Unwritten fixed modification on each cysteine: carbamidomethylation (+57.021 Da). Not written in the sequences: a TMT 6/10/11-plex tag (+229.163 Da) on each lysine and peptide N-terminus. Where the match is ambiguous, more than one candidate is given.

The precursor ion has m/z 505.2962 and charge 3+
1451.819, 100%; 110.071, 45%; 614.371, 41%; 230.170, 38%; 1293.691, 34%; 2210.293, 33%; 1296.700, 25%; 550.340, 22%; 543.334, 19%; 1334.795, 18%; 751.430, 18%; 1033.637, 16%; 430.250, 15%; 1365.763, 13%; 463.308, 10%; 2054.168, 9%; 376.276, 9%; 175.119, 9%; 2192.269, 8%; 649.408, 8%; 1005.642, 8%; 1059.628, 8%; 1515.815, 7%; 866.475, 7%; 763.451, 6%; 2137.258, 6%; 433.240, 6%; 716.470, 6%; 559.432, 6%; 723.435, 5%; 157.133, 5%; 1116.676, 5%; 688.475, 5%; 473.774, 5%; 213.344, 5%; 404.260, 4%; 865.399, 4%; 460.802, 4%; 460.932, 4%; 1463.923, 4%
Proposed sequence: AEIAHNVSSK (confident, 99%)
PTMs: only the fixed ones
Elemental formula: C60[13C]8H114N16[15N]2O20
Mass error: +0.1 ppm
Cleavages seen: 8 of 9
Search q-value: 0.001
Protein: Large ribosomal subunit protein eL32 (RPL32, P62910)
Protein positions: 97-106
Neutral mass: 1512.867 Da
Cleavage: one end was not made by the enzyme
Residues the ladder does not order: A1-E2
Peaks accounted for: {"imm(H)": 110.07, "b4": 614.37, "intact tag": 230.17, "y3": 550.34, "b3": 543.33, "b5": 751.43, "b2": 430.25, "y2": 463.31, "y1": 376.28, "y4": 649.41, "y5": 763.45, "b6(2+)": 433.24, "a5": 723.44, "b7-H2O(2+)": 473.77}

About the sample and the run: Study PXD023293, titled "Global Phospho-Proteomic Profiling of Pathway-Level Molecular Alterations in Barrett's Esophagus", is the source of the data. Sample source (organism): Homo sapiens. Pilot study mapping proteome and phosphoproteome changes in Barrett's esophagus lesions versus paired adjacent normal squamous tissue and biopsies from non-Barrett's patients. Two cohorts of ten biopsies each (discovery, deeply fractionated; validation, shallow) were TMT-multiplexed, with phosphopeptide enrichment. The sample: material: esophageal biopsy; multiplexed: Barrett's esophagus, paired adjacent normal and non-Barrett's control biopsies. Digestion enzyme: trypsin. These spectra were measured on Q Exactive HF-X. The peak lists were processed by MaxQuant, which moves fragments of known charge to their 1+ m/z.